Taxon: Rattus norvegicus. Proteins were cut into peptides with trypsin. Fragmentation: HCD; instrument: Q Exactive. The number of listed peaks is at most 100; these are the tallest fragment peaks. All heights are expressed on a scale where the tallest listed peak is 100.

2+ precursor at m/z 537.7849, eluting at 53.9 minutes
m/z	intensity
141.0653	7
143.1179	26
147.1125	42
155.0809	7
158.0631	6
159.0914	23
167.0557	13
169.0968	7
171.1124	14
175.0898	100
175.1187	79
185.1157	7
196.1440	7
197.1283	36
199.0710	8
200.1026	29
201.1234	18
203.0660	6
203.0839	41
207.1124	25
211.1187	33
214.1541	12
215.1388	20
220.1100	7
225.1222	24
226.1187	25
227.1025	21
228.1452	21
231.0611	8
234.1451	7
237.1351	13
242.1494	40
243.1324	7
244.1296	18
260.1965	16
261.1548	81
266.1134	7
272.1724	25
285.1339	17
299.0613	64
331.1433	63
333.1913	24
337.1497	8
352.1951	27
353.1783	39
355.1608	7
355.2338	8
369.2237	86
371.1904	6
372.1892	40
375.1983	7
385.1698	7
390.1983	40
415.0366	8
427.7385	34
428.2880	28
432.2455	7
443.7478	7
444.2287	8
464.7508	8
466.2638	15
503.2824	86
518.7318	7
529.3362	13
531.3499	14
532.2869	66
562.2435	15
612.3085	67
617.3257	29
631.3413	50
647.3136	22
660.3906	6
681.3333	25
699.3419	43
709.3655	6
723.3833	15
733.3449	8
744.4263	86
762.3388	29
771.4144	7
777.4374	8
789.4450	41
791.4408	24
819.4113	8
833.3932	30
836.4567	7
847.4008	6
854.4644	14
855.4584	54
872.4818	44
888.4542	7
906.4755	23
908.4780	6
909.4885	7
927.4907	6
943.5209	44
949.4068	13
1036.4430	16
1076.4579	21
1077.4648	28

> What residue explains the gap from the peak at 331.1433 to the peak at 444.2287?
It works out to 113.0854, which fits leucine or isoleucine (L/I) (residue mass 113.0841).

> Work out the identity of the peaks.
175.0898	a2
503.2824	y4
744.4263	y6
261.1548	y2
331.1433	b3
855.4584	y7-NH3
631.3413	y5
943.5209	y8
872.4818	y7
147.1125	y1
203.0839	b2
372.1892	y3-H2O
390.1983	y3
427.7385	y7-H2O++
244.1296	y2-NH3
854.4644	y7-H2O
444.2287	b4
355.2338	int LQL
371.1904	int QLE

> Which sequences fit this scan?
1. MAQLQLENK (secure)
Likely also present: ARPATDSFDDYPPR, charge 3, m/z 536.59; its peaks: y1 175.1187, b2 228.1452, y2 272.1724, y3 369.2237, y4 532.2869, b6 612.3085, y5 647.3136, b7 699.3419, y6 762.3388, b10 1076.4579